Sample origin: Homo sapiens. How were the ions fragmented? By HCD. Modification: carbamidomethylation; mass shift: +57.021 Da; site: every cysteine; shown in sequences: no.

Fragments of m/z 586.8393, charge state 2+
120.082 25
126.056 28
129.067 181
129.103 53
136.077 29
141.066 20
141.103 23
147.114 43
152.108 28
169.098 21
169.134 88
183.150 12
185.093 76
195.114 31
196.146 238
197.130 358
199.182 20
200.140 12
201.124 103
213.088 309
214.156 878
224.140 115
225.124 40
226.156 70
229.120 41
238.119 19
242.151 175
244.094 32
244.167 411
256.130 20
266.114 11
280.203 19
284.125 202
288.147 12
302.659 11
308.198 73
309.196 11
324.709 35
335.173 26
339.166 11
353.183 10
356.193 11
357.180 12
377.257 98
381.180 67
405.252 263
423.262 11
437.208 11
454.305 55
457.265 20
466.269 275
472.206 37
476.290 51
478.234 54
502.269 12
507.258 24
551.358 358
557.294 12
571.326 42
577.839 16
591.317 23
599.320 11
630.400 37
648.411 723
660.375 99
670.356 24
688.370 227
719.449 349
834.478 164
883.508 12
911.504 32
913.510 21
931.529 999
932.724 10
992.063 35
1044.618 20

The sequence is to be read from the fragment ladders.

Precursor: m/z 586.8393; charge: 2+; neutral mass: 1171.664 Da.

y ladder (C-terminus first), start = water + proton (19.018):
y1 147.114: +128.096 = K
y2 244.167: +97.053 = P
y4 454.305: +210.138 = a gap that may be L/I + P (this step gives no order)
y5 551.358: +97.053 = P
y6 648.411: +97.053 = P
y7 719.449: +71.038 = A
y8 834.478: +115.029 = D
y9 931.529: +97.051 = P
y10 1044.618: +113.089 = L/I
Difference between MH+ and the last y ion: 128.05 = Q

These singly charged ions give only part of the sequence: QLPDAPP[210.138 Da]PK. L = Leu or Ile.

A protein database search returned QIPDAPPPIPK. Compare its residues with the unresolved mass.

210.138: PI, 210.137 by calculation
Peptide mass: 1171.660 Da (calculated).

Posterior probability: 99%
Assigned peaks: {"y9": 931.529, "a2": 214.156, "y6": 648.411, "y2": 244.167, "y5": 551.358, "y7": 719.449, "PD internal": 213.088, "y9++": 466.269, "PPPI internal": 405.252, "PDA internal": 284.125, "b2": 242.151, "y8": 834.478, "b2-H2O": 224.140, "PD-CO internal": 185.093, "PPI internal": 308.198, "y2-H2O": 226.156, "PDAP internal": 381.180, "y4": 454.305, "PDAPP internal": 478.234, "y1-H2O": 129.103, "y1": 147.114, "b2-NH3": 225.124, "y6++": 324.709, "b9-H2O": 911.504, "PP internal": 195.114, "b5-H2O": 507.258, "AP-CO internal": 141.103, "y9-H2O": 913.510, "AP internal": 169.098, "y10": 1044.618, "y9-H2O++": 457.265, "precursor-H2O++": 577.839, "b4-NH3": 437.208}